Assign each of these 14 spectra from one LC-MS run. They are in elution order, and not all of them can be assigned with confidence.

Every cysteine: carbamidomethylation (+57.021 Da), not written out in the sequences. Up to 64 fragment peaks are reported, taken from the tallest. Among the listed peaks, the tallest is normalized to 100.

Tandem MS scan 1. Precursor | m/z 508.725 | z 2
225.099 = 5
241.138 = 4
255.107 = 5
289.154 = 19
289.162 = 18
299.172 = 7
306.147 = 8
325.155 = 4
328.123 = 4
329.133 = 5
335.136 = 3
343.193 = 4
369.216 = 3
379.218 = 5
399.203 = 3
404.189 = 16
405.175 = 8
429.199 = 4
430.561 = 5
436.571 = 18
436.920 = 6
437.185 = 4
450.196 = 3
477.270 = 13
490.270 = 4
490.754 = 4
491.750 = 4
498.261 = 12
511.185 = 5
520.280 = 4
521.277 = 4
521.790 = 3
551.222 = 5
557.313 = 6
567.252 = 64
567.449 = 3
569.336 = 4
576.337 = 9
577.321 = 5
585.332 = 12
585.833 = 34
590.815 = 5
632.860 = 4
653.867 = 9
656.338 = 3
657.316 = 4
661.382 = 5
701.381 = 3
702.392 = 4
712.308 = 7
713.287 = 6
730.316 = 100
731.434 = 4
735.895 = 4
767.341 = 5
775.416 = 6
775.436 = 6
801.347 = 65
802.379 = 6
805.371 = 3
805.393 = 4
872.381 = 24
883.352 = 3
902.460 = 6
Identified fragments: 289.16 = y2 | 306.15 = int. AAY | 404.19 = y3 | 450.20 = b5 | 567.25 = y4 | 713.29 = y5-NH3 | 730.32 = y5 | 801.35 = y6 | 872.38 = y7
Interpretation: GSAAYYN[+0.9840]NR
Posterior probability: 0.98
Cleavages seen: 6 of 8 | Neutral mass: 1015.435 Da

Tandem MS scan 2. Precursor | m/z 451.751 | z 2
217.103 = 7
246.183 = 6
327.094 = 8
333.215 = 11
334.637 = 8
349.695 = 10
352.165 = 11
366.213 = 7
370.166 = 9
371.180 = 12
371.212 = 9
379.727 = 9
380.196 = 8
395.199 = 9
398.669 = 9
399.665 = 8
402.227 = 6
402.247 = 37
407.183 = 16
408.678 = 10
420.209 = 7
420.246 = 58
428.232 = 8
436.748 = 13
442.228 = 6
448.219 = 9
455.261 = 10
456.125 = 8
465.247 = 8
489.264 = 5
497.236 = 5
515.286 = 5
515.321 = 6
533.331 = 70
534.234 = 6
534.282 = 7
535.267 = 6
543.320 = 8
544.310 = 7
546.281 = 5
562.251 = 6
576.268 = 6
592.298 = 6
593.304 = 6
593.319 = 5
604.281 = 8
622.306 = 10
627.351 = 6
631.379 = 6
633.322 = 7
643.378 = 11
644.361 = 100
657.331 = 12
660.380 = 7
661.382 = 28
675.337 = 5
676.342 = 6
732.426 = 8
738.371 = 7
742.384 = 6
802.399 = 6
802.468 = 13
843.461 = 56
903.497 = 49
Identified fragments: 246.18 = y2 | 333.22 = y3 | 352.17 = b4-H2O | 370.17 = b4 | 402.23 = y4-H2O | 420.25 = y4 | 465.25 = b5-H2O | 515.32 = y5-H2O | 533.33 = y5 | 643.38 = y6-H2O | 644.36 = y6-NH3 | 657.33 = b7 | 661.38 = y6 | 732.43 = y7 | 738.37 = b8-H2O
Interpretation: ST[-18.0106]AQLSSVK
Posterior probability: 0.50
Other possibilities: S[-18.0106]TAQLSSVK (0.35)
Neutral mass: 901.487 Da

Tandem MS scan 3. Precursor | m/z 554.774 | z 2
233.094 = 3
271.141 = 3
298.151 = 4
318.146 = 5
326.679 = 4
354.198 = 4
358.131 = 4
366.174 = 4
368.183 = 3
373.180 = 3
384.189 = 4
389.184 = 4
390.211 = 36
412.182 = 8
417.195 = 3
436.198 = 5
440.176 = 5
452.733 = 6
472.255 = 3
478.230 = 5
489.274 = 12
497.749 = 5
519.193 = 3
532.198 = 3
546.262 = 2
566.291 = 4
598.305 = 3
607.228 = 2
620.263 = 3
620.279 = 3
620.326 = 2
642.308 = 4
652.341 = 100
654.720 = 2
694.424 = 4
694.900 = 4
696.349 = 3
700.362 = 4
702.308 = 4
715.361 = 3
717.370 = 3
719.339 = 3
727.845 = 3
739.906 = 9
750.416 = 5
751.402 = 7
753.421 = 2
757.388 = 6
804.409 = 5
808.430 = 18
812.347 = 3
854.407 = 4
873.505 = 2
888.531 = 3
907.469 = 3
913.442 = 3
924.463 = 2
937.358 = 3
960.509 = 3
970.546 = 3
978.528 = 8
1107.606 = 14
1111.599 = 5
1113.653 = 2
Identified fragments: 326.68 = y6^2 | 358.13 = b4 | 373.18 = y4-NH3 | 390.21 = y4 | 440.18 = b5-NH3 | 472.26 = y5-NH3 | 489.27 = y5 | 497.75 = y10^2 | 546.26 = precursor-NH3^2 | 620.26 = b6 | 652.34 = y6 | 702.31 = b7-NH3 | 719.34 = b7 | 751.40 = y7 | 808.43 = y8
Interpretation: NAN[+0.9840]GVYVGSAR
Posterior probability: 0.95
Cleavages seen: 6 of 10 | Neutral mass: 1107.533 Da

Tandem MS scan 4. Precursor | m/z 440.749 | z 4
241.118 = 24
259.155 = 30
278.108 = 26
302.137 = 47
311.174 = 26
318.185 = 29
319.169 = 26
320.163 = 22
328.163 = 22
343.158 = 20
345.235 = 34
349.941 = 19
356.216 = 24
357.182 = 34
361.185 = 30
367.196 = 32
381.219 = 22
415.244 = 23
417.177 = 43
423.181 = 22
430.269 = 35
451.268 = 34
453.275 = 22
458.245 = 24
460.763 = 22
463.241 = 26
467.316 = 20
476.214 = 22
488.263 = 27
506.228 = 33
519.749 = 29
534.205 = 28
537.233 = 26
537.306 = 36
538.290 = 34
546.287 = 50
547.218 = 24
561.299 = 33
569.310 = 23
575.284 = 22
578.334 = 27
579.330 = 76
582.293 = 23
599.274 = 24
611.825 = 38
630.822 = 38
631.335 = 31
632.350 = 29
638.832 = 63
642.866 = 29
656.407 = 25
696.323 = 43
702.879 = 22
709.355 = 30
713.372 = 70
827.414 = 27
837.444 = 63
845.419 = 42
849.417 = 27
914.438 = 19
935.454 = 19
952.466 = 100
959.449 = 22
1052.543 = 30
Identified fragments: 302.14 = y3-NH3 | 343.16 = int. QVD | 356.22 = b3 | 546.29 = y5 | 638.83 = y11^2 | 702.88 = y12^2 | 709.36 = y6 | 837.44 = y7 | 935.45 = y8-NH3 | 952.47 = y8
Interpretation: IEIKPQVDKYNIN[+0.9840]GK
Posterior probability: 0.40
Other possibilities: IEIKPQVDKYN[+0.9840]INGK (0.05); anything else (0.55)
Neutral mass: 1758.967 Da

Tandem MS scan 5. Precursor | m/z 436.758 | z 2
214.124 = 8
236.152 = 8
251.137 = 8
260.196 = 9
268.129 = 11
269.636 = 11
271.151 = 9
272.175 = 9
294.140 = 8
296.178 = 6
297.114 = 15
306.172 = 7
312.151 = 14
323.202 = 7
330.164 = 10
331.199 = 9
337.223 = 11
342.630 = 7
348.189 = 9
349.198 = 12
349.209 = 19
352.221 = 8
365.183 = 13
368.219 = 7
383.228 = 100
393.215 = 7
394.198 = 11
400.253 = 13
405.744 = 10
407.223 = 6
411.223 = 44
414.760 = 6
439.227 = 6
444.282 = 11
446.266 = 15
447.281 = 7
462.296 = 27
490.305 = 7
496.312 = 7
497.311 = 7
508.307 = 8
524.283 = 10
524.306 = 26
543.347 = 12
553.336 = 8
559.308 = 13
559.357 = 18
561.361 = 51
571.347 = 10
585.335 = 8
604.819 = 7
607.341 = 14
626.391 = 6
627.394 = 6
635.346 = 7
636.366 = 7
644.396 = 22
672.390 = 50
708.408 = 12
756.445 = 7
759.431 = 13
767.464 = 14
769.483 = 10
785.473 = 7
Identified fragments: 272.18 = y5-H2O^2 | 294.14 = b3-H2O | 312.15 = b3 | 331.20 = y3-H2O | 349.21 = y3 | 383.23 = a4 | 393.22 = b4-H2O | 411.22 = b4 | 444.28 = y4-H2O | 462.30 = y4 | 496.31 = a5 | 524.31 = b5 | 543.35 = y5-H2O | 561.36 = y5 | 607.34 = b6-H2O | 626.39 = y6-H2O | 644.40 = y6
Interpretation: DLT[-18.0106]VLTTK
Posterior probability: 0.85
Other possibilities: anything else (0.15)
Cleavages seen: 4 of 7 | Neutral mass: 871.501 Da

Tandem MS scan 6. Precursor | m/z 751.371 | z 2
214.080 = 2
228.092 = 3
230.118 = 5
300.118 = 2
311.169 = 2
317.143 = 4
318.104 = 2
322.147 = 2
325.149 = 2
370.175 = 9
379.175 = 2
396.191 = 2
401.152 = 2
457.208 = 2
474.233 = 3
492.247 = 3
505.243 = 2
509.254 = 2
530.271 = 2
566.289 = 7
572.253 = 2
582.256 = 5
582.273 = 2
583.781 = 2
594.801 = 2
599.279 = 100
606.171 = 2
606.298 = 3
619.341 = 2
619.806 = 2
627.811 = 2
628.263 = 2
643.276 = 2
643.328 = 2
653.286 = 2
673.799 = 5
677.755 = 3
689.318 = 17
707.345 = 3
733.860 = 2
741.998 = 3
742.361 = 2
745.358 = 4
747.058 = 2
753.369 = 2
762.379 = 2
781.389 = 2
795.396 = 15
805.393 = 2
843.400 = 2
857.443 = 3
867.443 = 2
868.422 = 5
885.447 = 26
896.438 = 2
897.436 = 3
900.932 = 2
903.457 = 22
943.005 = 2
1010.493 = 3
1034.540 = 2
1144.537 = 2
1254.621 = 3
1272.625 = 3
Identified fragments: 300.12 = y3-NH3 | 317.14 = y3 | 370.18 = int. PGQS | 474.23 = b4-H2O | 492.25 = b4 | 582.26 = y6-NH3 | 599.28 = y6 | 606.30 = b6 | 689.32 = b7-H2O | 707.35 = b7 | 742.36 = precursor-H2O^2 | 795.40 = y8 | 885.45 = b9-H2O | 896.44 = y9 | 903.46 = b9 | 1010.49 = y11 | 1254.62 = b13-H2O | 1272.63 = b13
Interpretation: NYTIGGTPVPGQSPN
Posterior probability: 0.90
Cleavages seen: 6 of 14 | Neutral mass: 1500.727 Da

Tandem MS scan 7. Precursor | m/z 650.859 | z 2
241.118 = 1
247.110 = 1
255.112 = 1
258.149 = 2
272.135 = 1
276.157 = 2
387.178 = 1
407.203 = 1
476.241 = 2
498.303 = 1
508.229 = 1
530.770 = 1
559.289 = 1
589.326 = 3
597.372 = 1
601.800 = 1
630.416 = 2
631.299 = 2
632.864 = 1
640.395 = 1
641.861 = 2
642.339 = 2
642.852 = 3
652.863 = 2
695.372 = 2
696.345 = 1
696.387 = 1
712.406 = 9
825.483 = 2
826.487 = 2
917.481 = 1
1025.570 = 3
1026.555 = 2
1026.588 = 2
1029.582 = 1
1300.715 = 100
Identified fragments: 255.11 = b2-NH3 | 258.15 = y2-H2O | 272.14 = b2 | 276.16 = y2 | 476.24 = y4 | 498.30 = b4 | 589.33 = y5 | 597.37 = b5 | 641.86 = precursor-H2O^2 | 642.34 = precursor-NH3^2 | 695.37 = b6-NH3 | 712.41 = b6 | 825.48 = b7 | 826.49 = b7+i | 1025.57 = b9 | 1029.58 = y9 | 1300.72 = precursor
Interpretation: RDLIVDIAEEK
Posterior probability: 0.99
Cleavages seen: 6 of 10 | Neutral mass: 1299.703 Da

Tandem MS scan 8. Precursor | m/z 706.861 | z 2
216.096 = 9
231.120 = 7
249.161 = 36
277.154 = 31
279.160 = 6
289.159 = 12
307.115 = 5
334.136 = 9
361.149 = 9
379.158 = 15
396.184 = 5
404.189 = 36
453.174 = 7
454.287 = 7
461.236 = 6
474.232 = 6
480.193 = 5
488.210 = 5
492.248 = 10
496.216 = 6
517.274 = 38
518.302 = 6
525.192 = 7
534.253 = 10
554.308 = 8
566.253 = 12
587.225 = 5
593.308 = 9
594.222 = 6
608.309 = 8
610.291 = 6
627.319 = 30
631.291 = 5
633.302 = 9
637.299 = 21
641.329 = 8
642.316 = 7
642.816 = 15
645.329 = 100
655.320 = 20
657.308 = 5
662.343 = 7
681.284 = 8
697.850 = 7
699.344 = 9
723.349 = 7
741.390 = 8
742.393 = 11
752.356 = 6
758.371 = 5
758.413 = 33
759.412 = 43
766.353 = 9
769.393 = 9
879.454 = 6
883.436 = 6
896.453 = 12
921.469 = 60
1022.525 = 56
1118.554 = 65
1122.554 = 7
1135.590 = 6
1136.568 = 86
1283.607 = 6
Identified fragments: 216.10 = int. NT | 249.16 = a2 | 277.15 = b2 | 289.16 = y2 | 361.15 = int. YNT-H2O | 379.16 = int. YNT | 404.19 = y3 | 461.24 = y7^2 | 474.23 = b4-H2O | 492.25 = b4 | 517.27 = y4 | 637.30 = b5-H2O | 645.33 = y5 | 655.32 = b5 | 697.85 = precursor-H2O^2 | 741.39 = y6-NH3 | 758.41 = y6 | 896.45 = b7 | 921.47 = y7 | 1022.53 = y8 | 1118.55 = y9-H2O | 1136.57 = y9
Interpretation: IYNTYLQLN[+0.9840]NR
Posterior probability: 0.60
Other possibilities: IYNTYLQLNN[+0.9840]R (0.35)
Neutral mass: 1411.707 Da

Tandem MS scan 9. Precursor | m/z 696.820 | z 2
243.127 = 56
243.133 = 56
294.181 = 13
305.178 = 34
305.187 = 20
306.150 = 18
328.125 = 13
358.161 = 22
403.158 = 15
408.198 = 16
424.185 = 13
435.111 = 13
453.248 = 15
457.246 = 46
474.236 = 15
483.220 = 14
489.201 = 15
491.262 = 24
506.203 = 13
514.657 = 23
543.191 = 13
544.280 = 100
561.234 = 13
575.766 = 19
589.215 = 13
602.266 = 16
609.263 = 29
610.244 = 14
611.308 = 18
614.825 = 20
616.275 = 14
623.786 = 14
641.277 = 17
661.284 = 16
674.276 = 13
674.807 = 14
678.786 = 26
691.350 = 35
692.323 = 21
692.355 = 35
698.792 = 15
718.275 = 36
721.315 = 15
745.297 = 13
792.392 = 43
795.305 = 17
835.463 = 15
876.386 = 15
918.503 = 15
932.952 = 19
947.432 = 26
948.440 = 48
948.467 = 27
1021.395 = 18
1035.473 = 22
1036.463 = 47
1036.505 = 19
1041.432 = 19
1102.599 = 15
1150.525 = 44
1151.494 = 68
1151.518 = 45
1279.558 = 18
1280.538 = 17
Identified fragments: 243.13 = b2 | 294.18 = y2 | 358.16 = b3 | 457.25 = y3 | 544.28 = y4 | 575.77 = y9^2 | 691.35 = y5 | 792.39 = y6 | 1035.47 = y8 | 1150.53 = y9 | 1151.52 = y9+i | 1279.56 = y10
Interpretation: IEN[+0.9840]NETFSYFK
Posterior probability: 0.75
Other possibilities: IENN[+0.9840]ETFSYFK (0.25)
Neutral mass: 1391.625 Da

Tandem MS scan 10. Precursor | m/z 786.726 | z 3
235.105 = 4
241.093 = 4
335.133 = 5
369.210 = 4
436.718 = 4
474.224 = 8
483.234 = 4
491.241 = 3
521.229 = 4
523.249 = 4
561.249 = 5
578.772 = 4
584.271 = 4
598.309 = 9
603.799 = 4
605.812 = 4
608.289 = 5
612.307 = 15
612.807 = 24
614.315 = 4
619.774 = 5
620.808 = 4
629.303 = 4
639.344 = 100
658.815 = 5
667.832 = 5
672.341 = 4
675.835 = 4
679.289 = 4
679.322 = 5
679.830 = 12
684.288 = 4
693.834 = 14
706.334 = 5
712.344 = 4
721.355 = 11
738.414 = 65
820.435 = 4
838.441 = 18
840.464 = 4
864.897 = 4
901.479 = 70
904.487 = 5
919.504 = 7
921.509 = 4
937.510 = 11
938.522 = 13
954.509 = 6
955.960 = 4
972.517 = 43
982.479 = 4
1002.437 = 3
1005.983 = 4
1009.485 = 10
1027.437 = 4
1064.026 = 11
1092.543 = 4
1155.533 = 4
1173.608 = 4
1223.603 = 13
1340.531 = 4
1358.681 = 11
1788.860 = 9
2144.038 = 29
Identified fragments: 335.13 = int. GNY | 603.80 = b12-NH3^2 | 612.31 = b12^2 | 639.34 = y5 | 693.83 = b13^2 | 738.41 = y6 | 820.44 = b8-H2O | 838.44 = b8 | 901.48 = y7 | 919.50 = b9-H2O | 937.51 = b9 | 954.51 = y8-H2O | 972.52 = y8 | 1092.54 = b20^2 | 1223.60 = b12 | 1788.86 = b17-H2O | 2144.04 = y19
Interpretation: TLQASHVTVN[+0.9840]GNYAYVSYITR
Posterior probability: 0.80
Other possibilities: TLQASHVTVNGN[+0.9840]YAYVSYITR (0.05)
Neutral mass: 2357.156 Da

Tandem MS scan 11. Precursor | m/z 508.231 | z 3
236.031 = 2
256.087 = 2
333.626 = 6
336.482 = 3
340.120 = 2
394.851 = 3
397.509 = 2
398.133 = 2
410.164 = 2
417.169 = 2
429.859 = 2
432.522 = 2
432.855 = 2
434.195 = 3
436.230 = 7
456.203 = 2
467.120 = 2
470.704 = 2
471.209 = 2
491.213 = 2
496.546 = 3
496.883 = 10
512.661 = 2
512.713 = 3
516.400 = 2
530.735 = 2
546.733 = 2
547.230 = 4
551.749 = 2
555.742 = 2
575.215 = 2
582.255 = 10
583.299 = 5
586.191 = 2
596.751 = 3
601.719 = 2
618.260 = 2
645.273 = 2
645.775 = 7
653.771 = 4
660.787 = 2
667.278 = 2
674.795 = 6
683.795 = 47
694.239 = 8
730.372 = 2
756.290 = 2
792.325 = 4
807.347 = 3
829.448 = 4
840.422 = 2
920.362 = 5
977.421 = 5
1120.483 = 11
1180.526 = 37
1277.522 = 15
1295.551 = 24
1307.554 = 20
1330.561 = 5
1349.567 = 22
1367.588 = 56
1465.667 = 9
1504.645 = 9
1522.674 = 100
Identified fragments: 432.52 = y11^3 | 432.86 = y11^3+i | 436.23 = y4 | 456.20 = y12^3 | 467.12 = int. D[+37.9469]ANQ | 583.30 = y5 | 674.80 = y12-H2O^2 | 683.80 = y12^2 | 694.24 = b7 | 730.37 = y6 | 829.45 = y7 | 1277.52 = y11-H2O | 1295.55 = y11 | 1330.56 = b13-H2O | 1349.57 = y12-NH3 | 1465.67 = y13 | 1522.67 = precursor
Interpretation: GVADANQVFFGFGR and a calcium ion in place of two protons (+37.947 Da), position not fixed by the fragments
Posterior probability: 0.90
Neutral mass: 1521.671 Da

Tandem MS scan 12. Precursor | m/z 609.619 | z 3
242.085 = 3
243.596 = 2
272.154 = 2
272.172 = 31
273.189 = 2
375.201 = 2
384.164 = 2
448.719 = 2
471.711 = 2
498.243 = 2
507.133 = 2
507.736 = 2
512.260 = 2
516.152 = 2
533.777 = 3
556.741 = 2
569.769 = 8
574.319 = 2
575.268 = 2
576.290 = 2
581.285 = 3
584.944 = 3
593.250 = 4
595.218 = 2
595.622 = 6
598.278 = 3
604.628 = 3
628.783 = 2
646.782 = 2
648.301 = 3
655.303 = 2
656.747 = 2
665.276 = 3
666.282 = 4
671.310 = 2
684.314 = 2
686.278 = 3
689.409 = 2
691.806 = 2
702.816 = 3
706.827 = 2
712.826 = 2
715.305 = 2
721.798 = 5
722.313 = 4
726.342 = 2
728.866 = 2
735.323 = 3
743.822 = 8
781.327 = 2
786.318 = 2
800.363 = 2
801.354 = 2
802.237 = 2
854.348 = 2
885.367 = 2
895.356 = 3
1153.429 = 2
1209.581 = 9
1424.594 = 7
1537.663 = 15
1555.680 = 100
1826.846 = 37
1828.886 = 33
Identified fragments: no ion series assigned
Interpretation: no confident match
Neutral mass: 1825.835 Da

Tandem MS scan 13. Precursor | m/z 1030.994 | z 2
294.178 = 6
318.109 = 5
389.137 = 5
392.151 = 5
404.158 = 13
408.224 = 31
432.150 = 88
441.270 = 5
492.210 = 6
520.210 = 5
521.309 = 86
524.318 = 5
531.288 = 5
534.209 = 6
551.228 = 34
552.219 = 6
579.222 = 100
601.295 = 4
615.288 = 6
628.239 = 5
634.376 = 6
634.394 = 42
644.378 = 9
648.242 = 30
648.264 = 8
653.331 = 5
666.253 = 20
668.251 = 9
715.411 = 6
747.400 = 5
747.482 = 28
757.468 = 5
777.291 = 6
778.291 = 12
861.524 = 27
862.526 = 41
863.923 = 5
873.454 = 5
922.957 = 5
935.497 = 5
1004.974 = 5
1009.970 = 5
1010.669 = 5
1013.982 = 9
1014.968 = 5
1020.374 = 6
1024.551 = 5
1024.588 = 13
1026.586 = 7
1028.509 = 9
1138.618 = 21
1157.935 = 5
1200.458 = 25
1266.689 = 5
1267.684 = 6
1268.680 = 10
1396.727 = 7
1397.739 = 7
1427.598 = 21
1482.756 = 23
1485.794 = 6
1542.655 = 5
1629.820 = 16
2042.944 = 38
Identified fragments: 294.18 = y2 | 318.11 = b3 | 404.16 = a4 | 408.22 = y3 | 432.15 = b4 | 492.21 = int. FSEQ | 521.31 = y4 | 551.23 = a5 | 579.22 = b5 | 634.39 = y5 | 648.24 = b6-H2O | 666.25 = b6 | 747.48 = y6 | 777.29 = b7-H2O | 861.52 = y7 | 863.92 = y14-NH3^2 | 1020.37 = b9-NH3 | 1024.59 = y8 | 1138.62 = y9 | 1200.46 = b10 | 1266.69 = y10 | 1267.68 = y10+i | 1427.60 = b12 | 1482.76 = y12 | 1629.82 = y13
Interpretation: YN[-17.0265]GNFSEQNYNLLLNFK
Posterior probability: 0.40
Other possibilities: YNGN[-17.0265]FSEQNYNLLLNFK (0.30); anything else (0.30)
Neutral mass: 2059.973 Da

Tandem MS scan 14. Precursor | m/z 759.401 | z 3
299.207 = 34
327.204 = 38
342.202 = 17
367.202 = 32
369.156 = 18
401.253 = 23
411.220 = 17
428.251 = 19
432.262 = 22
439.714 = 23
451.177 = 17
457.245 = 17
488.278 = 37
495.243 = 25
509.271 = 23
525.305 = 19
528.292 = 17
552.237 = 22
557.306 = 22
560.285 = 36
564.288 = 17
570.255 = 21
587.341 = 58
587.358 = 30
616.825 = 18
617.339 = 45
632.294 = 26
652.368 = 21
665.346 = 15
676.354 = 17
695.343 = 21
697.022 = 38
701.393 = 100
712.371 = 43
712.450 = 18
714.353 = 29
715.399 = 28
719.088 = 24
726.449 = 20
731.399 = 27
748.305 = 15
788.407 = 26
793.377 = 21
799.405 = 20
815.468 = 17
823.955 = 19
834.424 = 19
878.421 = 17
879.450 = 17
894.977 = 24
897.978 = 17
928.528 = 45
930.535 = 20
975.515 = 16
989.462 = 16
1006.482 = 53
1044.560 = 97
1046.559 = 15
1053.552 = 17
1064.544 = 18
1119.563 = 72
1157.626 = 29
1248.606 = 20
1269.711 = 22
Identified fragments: 299.21 = a4 | 327.20 = b4 | 342.20 = int. LID | 428.25 = b5 | 488.28 = y5 | 587.36 = y6 | 701.39 = y7 | 878.42 = b9 | 928.53 = y9 | 989.46 = b10-NH3 | 1006.48 = b10 | 1119.56 = b11 | 1269.71 = y12
Interpretation: VAGVTESSFQLIDNINVGGQVK picked at isotope +1
Posterior probability: 0.80
Other possibilities: anything else (0.20)
Neutral mass: 2275.181 Da (M+1 peak)

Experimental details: Sample: Flavobacterium johnsoniae. The study asks what the TamA-like lipoprotein TamL does in the Bacteroidota Flavobacterium johnsoniae, using an IPTG-controlled TamL depletion strain. Cells were grown with IPTG (TamL expressed) or without it (TamL depleted), and outer membrane fractions and outer membrane vesicles were compared by label-free proteomics, with lipidomics and pull-downs as further analyses. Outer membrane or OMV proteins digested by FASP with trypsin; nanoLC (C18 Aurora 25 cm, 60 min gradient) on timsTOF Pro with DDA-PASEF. Sample conditions: medium: CYE medium. Enzyme: trypsin. What were the spectra measured on? timsTOF Pro.